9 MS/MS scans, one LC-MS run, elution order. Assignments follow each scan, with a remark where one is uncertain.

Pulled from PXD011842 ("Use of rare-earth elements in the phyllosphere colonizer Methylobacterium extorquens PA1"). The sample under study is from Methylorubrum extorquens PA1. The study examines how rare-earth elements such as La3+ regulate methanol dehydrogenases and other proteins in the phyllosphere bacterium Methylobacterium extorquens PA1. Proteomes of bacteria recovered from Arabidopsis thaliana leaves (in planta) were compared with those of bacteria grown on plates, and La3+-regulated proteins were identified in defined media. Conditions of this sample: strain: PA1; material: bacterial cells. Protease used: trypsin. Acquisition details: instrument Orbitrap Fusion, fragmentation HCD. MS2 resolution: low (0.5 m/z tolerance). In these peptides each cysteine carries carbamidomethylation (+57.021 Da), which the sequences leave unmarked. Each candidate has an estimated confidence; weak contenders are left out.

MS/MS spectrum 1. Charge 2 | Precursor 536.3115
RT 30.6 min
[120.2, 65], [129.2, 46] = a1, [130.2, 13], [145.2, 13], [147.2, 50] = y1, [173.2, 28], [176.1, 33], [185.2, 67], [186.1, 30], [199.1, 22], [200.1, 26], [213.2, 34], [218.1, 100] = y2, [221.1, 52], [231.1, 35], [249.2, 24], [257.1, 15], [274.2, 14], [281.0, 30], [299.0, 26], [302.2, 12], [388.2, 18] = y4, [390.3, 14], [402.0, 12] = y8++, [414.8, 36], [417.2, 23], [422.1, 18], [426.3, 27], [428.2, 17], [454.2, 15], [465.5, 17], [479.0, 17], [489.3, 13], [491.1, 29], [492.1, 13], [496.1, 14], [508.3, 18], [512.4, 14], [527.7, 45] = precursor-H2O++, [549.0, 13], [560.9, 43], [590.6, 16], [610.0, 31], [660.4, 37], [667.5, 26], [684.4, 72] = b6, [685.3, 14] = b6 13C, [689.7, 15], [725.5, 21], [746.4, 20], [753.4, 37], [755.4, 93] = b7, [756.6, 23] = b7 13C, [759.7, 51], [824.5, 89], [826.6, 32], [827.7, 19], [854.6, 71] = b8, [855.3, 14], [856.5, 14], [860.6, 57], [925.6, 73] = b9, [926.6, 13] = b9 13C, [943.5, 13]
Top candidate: RLEGLDAVAK, 0.95
Chemical formula: C46H82N14O15
Intensity explained: 31%
Bonds covered: 5 of 9
Species: Methylorubrum extorquens
Precursor neutral mass: 1070.608 Da

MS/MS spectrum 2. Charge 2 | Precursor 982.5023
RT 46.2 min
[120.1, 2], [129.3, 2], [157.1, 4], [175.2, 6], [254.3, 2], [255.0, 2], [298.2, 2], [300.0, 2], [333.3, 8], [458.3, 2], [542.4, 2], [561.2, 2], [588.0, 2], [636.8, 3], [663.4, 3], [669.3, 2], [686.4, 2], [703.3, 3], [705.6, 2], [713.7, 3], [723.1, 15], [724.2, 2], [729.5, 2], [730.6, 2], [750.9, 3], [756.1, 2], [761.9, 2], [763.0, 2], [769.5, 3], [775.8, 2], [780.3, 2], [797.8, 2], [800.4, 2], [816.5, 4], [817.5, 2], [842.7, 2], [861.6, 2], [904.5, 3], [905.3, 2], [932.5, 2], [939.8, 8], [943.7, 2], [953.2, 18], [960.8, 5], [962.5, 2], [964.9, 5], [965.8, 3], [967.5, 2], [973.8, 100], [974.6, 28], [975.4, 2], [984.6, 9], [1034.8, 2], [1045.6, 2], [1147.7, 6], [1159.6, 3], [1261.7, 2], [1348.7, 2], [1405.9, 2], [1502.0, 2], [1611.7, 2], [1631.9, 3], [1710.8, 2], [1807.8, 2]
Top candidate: not identified
Precursor neutral mass: 1962.990 Da

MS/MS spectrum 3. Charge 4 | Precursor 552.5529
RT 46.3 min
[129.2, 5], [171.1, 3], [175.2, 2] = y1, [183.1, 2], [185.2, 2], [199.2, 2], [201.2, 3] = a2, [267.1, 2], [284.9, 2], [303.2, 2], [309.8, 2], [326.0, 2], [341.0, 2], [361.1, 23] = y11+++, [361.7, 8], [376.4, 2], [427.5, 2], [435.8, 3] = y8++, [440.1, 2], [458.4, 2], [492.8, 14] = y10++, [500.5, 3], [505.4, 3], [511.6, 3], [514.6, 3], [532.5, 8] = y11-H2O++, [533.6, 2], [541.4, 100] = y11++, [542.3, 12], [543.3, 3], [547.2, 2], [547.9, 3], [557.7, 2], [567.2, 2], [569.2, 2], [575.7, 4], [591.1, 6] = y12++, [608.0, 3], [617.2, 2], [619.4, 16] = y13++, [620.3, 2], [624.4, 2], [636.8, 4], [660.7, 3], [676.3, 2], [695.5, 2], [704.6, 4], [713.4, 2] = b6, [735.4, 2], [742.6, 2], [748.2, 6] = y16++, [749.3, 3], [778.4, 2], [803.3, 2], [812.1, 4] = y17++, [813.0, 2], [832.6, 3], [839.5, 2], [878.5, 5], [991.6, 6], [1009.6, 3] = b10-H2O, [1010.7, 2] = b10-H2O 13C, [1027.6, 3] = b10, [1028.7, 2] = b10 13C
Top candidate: EVDKLQSGLGVPGGSRNPLGAR, 0.99
Chemical formula: C93H159N31O31
Intensity explained: 59%
Bonds covered: 8 of 21
Precursor neutral mass: 2206.182 Da

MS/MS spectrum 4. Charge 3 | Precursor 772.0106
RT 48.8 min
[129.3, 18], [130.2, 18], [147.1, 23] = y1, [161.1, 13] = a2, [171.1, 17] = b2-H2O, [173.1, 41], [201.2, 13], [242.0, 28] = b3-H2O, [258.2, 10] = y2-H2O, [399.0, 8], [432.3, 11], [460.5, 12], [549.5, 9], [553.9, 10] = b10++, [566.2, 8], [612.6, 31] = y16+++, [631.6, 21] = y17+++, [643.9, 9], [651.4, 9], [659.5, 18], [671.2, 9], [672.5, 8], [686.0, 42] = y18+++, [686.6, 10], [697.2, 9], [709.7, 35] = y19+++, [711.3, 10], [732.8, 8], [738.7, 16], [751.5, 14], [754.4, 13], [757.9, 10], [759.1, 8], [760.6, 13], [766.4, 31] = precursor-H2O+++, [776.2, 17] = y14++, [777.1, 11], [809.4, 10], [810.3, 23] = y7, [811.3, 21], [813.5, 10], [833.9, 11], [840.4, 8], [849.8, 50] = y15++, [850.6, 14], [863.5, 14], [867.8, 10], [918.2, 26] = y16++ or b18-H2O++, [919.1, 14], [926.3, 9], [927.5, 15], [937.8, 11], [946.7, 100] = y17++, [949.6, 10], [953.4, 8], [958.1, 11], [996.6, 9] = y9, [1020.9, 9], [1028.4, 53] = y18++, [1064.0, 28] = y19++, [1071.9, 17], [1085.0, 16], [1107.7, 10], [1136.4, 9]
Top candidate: TSAYGHFGREPDADGGFSWEK, 0.99
Chemical formula: C103H140N28O34
Intensity explained: 51%
Bonds covered: 10 of 20
Species: Methylorubrum extorquens
Precursor neutral mass: 2313.010 Da

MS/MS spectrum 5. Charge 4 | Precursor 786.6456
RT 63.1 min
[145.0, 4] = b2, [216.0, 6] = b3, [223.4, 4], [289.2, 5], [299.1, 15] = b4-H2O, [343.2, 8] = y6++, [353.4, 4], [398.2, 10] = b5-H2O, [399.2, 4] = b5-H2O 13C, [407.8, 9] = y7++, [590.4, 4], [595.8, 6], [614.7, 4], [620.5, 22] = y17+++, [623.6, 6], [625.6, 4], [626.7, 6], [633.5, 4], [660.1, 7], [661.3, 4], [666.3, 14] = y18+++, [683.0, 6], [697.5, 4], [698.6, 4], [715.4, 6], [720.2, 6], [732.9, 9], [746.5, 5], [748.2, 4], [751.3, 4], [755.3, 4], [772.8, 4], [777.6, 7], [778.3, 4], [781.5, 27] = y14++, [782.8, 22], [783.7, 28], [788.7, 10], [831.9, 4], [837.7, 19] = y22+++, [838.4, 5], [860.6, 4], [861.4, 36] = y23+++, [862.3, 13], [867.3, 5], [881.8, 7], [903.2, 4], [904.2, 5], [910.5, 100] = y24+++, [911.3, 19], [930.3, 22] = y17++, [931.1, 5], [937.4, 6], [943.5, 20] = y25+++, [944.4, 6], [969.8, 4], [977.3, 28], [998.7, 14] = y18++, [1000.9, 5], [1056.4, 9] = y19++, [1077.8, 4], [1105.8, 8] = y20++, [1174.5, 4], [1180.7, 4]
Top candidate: SGATVFAYHVDHPEAYGVVTLDESGRPLR, 0.99
Chemical formula: C140H211N39O44
Intensity explained: 52%
Bonds covered: 13 of 28
Species: Methylorubrum extorquens
Precursor neutral mass: 3142.553 Da

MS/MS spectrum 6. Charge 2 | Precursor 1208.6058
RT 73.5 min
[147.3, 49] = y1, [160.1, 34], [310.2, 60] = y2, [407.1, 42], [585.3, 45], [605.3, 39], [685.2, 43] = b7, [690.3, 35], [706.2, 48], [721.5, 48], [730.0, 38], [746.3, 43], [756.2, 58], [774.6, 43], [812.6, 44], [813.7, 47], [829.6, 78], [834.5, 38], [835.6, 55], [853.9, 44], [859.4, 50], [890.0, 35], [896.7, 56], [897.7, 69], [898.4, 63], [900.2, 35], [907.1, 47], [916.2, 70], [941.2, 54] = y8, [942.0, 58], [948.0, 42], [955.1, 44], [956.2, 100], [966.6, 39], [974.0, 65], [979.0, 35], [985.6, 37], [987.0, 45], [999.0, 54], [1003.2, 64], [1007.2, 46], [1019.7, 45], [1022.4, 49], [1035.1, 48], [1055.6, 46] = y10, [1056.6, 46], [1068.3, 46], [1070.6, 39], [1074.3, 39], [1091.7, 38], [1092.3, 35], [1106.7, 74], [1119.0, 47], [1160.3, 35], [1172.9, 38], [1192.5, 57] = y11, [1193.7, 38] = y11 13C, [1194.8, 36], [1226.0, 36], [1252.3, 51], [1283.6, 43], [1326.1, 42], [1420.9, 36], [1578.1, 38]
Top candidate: VAWAAADNALQIHGGNGFALEYK, 0.90
Chemical formula: C110H162N30O32
Intensity explained: 11%
Bonds covered: 6 of 22
Precursor neutral mass: 2415.197 Da

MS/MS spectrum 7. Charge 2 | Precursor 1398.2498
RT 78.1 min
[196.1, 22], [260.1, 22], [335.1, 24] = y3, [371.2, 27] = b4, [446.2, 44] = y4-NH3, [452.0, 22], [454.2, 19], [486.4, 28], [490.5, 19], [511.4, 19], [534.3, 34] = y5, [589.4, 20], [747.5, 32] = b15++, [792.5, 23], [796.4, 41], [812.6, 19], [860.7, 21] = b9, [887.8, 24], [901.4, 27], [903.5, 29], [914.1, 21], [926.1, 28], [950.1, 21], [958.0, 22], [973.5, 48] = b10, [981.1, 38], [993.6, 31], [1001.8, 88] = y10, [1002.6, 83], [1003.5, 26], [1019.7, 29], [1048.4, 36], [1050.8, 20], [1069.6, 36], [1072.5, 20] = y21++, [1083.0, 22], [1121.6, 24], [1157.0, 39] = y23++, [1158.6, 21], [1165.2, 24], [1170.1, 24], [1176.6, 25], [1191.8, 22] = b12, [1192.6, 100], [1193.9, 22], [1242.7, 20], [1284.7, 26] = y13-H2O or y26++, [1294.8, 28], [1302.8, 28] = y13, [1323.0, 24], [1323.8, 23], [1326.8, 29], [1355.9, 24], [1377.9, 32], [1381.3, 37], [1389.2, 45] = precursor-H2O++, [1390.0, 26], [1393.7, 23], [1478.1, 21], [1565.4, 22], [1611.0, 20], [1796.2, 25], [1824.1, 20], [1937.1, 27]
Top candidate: VEAALPAHAIFASNTSTLPISGLAQTSK, 0.90
Chemical formula: C124H203N33O40
Intensity explained: 26%
Bonds covered: 10 of 27
Precursor neutral mass: 2794.485 Da

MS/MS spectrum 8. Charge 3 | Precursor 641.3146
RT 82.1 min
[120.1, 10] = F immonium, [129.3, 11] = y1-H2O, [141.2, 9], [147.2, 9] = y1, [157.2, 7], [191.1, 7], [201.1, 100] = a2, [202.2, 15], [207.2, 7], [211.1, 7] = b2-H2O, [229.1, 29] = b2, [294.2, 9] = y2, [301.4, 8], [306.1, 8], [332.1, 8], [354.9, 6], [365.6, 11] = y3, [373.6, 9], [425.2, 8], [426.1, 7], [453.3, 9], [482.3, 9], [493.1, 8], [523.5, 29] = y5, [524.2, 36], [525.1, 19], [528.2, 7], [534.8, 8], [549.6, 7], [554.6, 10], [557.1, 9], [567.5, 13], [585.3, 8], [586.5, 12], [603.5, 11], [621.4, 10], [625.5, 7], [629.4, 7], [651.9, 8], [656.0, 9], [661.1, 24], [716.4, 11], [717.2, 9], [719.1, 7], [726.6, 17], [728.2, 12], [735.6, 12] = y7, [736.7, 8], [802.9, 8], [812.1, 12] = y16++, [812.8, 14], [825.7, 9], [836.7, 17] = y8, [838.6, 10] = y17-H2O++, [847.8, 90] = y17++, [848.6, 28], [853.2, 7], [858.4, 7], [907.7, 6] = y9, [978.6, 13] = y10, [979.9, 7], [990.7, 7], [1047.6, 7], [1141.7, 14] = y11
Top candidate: DLAGDGDHYAATVISAAFK, 0.99
Chemical formula: C85H128N22O29
Intensity explained: 44%
Bonds covered: 11 of 18
Precursor neutral mass: 1920.922 Da

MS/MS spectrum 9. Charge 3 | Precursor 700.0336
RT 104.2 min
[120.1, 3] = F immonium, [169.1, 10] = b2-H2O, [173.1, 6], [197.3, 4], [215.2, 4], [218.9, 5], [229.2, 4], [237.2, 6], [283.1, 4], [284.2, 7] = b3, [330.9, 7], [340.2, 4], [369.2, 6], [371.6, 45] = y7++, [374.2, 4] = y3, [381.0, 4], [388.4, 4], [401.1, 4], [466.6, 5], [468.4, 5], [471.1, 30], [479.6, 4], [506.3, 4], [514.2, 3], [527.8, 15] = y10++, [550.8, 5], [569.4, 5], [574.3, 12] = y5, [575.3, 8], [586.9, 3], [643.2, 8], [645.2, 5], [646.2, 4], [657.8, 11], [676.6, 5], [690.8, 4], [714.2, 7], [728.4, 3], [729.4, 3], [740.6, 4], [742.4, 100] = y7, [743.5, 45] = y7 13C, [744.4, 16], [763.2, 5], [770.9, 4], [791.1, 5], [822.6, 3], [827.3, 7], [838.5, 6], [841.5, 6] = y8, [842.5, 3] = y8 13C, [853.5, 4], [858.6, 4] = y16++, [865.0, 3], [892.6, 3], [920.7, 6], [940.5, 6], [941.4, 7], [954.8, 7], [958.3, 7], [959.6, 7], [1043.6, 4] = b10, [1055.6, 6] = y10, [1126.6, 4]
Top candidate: DAPVFDGLDLTLVPAAEAQR, 0.90
Chemical formula: C93H148N24O31
Intensity explained: 48%
Bonds covered: 7 of 19
Precursor neutral mass: 2097.079 Da